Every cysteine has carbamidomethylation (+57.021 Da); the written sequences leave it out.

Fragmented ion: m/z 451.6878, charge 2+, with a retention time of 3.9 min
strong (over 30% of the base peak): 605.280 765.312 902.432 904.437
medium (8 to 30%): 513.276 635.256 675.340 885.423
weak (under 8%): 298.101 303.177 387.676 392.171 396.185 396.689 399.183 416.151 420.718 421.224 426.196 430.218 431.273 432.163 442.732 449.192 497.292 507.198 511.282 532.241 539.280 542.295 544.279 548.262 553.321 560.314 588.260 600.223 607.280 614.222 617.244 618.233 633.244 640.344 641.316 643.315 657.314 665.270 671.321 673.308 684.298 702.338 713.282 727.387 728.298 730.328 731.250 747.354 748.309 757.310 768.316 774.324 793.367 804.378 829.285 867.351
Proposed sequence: HCGVCNR (99%)
Calculated mass: 901.3647 Da | Mass error: -4.0 ppm | Matched intensity: 25% | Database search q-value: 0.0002
Peak annotations: 765.312 (y6); 605.280 (y5); 449.192 (y3); 548.262 (y4); 298.101 (b2); 614.222 (b5); 588.260 (y5-NH3); 432.163 (y3-NH3)

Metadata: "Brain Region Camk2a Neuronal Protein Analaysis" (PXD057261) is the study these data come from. Species of origin: Mus musculus. Sample details: extract: BONCAT-labelled protein enrichment (DBCO beads). Digest: trypsin. Data acquired on timsTOF Pro.